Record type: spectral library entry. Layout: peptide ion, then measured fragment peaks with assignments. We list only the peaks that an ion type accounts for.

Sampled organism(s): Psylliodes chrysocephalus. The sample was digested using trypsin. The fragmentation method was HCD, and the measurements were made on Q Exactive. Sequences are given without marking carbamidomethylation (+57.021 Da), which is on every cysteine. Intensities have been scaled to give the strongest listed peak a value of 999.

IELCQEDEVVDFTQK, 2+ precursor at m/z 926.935
129.102 160 y1-H2O
133.043 118 imm(C(cam))
147.113 108 y1
215.139 377 a2
243.133 999 b2
275.170 134 y2
356.217 234 b3
376.219 313 y3
402.180 133 int(LCQ)
403.166 104 int(ELC)
418.139 118 int(CQE)
523.288 324 y4
638.314 527 y5
737.384 366 y6
749.329 138 y12++
836.444 187 y7
947.484 331 y8-H2O
965.496 155 y8
1080.516 370 y9
1209.561 407 y10
1320.587 212 y11-NH3
1337.616 224 y11
1497.652 231 y12
1610.752 101 y13
Match confidence: very high, 99%